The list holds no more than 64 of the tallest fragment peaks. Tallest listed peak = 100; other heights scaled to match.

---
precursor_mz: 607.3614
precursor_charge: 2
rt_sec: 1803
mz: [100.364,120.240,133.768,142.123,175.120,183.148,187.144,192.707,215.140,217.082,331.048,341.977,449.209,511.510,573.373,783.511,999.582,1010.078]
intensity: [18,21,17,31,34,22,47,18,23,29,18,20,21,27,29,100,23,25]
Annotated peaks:
- y1+, 175.12
- a2+, 187.14
- b2+, 215.14
- int(TD), 217.08
- y5+, 573.37
- y7+, 783.51
- y9+, 999.58
Putative peptide: LTDTPITVVVR
Chance of being right: 90%
Other contenders: -
PTMs: none
Formula: C54H96N14O17
Error: +0.4 ppm
Share of listed intensity explained: 55%
Order not fixed by the main ion series: L1-T2, D3-T4, P5-I6, T7-V10

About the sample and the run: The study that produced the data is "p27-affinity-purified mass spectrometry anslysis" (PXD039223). Sample conditions: organism: Homo sapiens; strain: HEK293T; material: cells; genotype: overexpression of Flag-tagged p27 (CDKN1B); treatment: IgG control immunoprecipitation; extract: immunoprecipitate. Proteolysis: trypsin. Fragmentation was carried out by HCD, with Q Exactive HF as the instrument.